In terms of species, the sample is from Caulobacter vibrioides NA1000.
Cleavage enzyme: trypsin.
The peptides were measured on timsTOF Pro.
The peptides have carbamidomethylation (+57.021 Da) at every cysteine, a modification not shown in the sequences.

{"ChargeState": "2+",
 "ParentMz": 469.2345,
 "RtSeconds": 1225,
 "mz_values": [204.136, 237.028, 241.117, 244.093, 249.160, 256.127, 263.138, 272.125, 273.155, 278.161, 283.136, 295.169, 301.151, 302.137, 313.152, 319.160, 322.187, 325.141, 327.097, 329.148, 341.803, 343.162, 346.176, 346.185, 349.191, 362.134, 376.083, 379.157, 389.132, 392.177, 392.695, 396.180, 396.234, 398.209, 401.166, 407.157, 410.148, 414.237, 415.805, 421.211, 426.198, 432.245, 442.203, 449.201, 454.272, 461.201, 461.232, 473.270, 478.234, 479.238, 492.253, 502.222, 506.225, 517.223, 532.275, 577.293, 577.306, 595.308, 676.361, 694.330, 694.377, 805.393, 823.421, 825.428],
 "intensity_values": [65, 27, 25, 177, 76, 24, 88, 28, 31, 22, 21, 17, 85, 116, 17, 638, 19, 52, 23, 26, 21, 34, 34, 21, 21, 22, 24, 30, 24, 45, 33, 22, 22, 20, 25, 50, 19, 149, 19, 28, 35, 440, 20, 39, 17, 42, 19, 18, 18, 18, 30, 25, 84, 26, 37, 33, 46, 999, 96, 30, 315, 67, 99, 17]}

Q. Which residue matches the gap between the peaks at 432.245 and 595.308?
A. The gap comes to 163.063. The residue that fits is tyrosine (Y), residue mass 163.063.

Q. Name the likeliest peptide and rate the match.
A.
* GGEVYIN[Deamidated]GK 0.98

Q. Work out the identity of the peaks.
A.
y2 204.136
b3 244.093
int(VY) 263.138
y3-H2O 301.151
y3-NH3 302.137
y3 319.160
b4 343.162
y4-H2O 414.237
y4 432.245
int(GEVY) 449.201
b5 506.225
y5 595.308
y6 694.377
y7 823.421